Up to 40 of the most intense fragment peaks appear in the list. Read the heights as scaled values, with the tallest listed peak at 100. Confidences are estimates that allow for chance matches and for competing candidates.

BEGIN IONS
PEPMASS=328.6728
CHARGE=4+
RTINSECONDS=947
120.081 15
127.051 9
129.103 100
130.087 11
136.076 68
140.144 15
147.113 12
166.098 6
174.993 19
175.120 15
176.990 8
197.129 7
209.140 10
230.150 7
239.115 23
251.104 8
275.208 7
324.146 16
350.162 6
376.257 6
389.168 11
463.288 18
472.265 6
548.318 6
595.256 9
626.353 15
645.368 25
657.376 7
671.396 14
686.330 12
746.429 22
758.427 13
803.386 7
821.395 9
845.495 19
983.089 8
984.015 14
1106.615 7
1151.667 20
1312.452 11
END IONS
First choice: HTFKGDYSTKK - almost certain
Elemental formula: C59H90N16O18; Matched intensity: 46%; Bond coverage: 6 of 10; Protein match: Nectin-1 (NECTIN1, Q15223); Residues: 383-393; Measured neutral mass: 1310.662 Da; Order not fixed by the main ion series: H1-T2, F3-D6
Annotated peaks: 120.081 = imm(F), 129.103 = y1-H2O, 130.087 = y1-NH3, 136.076 = imm(Y), 147.113 = y1, 239.115 = b2, 275.208 = y2, 376.257 = y3, 463.288 = y4, 626.353 = y5, 686.330 = b6

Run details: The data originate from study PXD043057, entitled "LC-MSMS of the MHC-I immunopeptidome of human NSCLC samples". The origin of the sample is Homo sapiens. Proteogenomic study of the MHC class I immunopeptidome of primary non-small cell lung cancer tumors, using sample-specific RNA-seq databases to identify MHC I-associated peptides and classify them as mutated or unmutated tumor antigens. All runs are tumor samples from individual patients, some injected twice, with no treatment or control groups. Experimental condition: material: lung tumor tissue; clinical group: non-small cell lung carcinoma; extract: MHC class I immunoprecipitation (W6/32), eluted peptides. No protease step here; the peptides were measured undigested. Spectra from orbitrap.